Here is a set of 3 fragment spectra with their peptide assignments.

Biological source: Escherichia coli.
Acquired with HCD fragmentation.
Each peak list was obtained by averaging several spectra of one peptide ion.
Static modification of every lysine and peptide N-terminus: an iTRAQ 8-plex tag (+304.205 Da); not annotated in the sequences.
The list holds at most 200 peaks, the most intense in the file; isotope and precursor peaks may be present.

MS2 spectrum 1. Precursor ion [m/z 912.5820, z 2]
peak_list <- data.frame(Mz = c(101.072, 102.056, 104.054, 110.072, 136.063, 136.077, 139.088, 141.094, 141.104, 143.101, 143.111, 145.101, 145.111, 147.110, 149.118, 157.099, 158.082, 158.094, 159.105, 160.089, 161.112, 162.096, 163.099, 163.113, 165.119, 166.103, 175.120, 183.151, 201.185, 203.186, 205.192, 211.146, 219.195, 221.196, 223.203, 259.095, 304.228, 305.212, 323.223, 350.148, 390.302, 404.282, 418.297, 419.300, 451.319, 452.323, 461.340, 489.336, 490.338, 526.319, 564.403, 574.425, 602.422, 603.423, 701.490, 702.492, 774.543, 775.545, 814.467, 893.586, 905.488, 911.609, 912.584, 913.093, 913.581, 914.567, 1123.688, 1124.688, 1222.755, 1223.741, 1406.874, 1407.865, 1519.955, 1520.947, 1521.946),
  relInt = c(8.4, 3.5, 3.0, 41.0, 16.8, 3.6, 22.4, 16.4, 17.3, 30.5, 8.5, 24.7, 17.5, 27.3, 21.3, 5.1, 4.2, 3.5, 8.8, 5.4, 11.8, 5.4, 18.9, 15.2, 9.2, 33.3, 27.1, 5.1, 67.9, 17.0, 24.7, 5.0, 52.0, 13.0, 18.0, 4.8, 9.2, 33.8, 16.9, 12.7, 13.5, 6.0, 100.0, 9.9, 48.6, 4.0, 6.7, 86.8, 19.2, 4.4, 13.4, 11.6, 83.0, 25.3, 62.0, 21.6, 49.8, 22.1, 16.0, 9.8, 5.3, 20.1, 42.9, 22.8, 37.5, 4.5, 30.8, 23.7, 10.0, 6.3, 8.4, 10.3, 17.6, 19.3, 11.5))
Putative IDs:
* LAIVPDHPLLK | secure
Calculated mass: 1823.1494 Da
Bonds covered: 7 of 10
What each peak is:
mz,ion
110.072,immonium H
183.151,internal PL-CO
211.146,internal PL
305.212,cleaved tag
350.148,internal PDH
390.302,a1
418.297,b1
419.300,b1 M+1
451.319,y1
452.323,y1 M+1
461.340,a2
489.336,b2
490.338,b2 M+1
564.403,y2
574.425,a3
602.422,b3
603.423,b3 M+1
701.490,b4
702.492,b4 M+1
774.543,y4
775.545,y4 M+1
912.584,precursor²⁺
913.093,precursor²⁺ M+1
913.581,precursor²⁺ M+2
1123.688,y7
1124.688,y7 M+1
1222.755,y8
1223.741,y8 M+1
1406.874,y10
1407.865,y10 M+1

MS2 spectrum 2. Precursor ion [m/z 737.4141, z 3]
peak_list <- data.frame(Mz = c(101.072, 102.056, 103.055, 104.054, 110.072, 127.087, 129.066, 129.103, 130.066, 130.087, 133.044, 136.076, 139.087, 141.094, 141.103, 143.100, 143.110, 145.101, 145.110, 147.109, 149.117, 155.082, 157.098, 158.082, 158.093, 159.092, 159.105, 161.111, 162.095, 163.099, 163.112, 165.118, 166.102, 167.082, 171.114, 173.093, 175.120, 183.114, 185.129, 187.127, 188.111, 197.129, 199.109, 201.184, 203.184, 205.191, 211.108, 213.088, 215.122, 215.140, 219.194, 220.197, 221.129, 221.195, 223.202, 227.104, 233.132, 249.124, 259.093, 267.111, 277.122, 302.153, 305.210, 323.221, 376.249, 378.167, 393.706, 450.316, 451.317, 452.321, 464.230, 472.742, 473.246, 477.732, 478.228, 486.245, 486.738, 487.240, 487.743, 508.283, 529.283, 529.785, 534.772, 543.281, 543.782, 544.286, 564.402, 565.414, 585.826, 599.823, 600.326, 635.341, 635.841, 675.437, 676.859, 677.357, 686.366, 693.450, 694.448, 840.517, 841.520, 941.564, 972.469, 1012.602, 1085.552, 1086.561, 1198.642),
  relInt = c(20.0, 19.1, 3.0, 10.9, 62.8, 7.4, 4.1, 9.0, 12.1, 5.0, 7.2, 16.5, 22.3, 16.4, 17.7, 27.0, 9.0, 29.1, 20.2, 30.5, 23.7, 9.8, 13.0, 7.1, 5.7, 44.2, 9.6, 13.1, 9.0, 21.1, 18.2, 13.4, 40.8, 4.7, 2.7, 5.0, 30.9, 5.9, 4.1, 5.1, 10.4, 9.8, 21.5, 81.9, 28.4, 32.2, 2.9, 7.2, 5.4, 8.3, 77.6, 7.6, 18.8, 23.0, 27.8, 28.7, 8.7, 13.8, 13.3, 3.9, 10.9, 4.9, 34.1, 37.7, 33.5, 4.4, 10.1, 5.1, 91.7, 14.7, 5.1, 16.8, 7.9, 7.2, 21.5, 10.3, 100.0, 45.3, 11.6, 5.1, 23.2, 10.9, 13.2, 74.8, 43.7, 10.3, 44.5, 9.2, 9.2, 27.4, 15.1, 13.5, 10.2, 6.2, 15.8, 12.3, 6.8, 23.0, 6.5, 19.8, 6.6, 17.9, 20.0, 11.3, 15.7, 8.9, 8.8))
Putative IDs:
* NHETGELLATFELK | secure
Calculated mass: 2209.2204 Da
Bonds covered: 9 of 13
What each peak is:
mz,ion
102.056,immonium E
110.072,immonium H
305.210,cleaved tag
378.167,internal TFE
393.706,b4²⁺
451.317,y1
452.321,y1 M+1
477.732,b6-H2O²⁺
478.228,b6-NH3²⁺
486.738,b6²⁺
487.240,b6²⁺ M+1
487.743,b6²⁺ M+2
534.772,b7-NH3²⁺
543.281,b7²⁺
543.782,b7²⁺ M+1
544.286,b7²⁺ M+2
564.402,y2
565.414,y2 M+1
599.823,b8²⁺
600.326,b8²⁺ M+1
635.341,b9²⁺
635.841,b9²⁺ M+1
675.437,y3-H2O
676.859,b10-H2O²⁺
677.357,b10-H2O²⁺ M+1
693.450,y3
694.448,y3 M+1
840.517,y4
841.520,y4 M+1
941.564,y5
972.469,b6
1012.602,y6
1085.552,b7
1086.561,b7 M+1
1198.642,b8

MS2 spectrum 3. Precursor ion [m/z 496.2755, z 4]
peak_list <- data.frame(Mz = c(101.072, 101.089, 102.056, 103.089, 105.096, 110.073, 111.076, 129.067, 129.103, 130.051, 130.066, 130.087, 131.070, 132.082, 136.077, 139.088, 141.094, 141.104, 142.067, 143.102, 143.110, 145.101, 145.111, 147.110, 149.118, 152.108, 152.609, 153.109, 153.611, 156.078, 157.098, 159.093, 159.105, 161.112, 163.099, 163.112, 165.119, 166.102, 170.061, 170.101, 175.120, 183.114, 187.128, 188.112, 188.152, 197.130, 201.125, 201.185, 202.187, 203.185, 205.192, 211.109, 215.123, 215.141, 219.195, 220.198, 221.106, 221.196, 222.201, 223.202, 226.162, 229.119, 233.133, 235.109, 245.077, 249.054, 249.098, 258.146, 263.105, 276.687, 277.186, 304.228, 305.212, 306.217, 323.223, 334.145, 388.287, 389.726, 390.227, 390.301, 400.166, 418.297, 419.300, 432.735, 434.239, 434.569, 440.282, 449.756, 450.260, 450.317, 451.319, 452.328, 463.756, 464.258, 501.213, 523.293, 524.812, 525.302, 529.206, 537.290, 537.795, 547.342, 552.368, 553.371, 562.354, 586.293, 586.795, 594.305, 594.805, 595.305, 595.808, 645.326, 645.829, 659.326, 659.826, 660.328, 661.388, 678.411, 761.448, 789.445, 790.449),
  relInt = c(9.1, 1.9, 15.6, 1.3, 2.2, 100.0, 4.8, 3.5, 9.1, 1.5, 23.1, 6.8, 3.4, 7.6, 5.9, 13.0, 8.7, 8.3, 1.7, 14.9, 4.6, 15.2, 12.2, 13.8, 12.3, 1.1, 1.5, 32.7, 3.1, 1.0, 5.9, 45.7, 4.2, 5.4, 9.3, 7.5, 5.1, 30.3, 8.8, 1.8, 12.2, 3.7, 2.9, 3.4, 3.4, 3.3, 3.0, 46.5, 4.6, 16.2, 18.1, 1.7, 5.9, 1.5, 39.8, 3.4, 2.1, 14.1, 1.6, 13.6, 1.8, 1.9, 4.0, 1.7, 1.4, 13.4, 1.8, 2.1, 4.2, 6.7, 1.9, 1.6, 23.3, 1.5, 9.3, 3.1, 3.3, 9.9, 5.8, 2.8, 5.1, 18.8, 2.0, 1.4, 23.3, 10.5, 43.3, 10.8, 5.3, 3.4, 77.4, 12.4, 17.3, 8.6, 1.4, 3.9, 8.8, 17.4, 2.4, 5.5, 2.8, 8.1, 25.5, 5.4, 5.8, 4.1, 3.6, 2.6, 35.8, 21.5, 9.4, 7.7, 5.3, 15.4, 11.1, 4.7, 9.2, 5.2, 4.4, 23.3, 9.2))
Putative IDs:
* LENQHFDEITK | secure
Calculated mass: 1981.0730 Da
Bonds covered: 10 of 10
What each peak is:
mz,ion
101.072,immonium Q
102.056,immonium E
110.073,immonium H
111.076,immonium H M+1
226.162,y1²⁺
276.687,y2²⁺
277.186,y2²⁺ M+1
305.212,cleaved tag
306.217,cleaved tag M+1
390.301,a1
400.166,internal HFD
418.297,b1
419.300,b1 M+1
451.319,y1
452.328,y1 M+1
463.756,b5²⁺
464.258,b5²⁺ M+1
529.206,internal HFDE
537.290,b6²⁺
537.795,b6²⁺ M+1
547.342,b2
552.368,y2
553.371,y2 M+1
586.293,b7-NH3²⁺
586.795,b7-NH3²⁺ M+1
594.805,b7²⁺
595.305,b7²⁺ M+1
595.808,b7²⁺ M+2
659.326,b8²⁺
659.826,b8²⁺ M+1
660.328,b8²⁺ M+2
661.388,b3
761.448,a4
789.445,b4
790.449,b4 M+1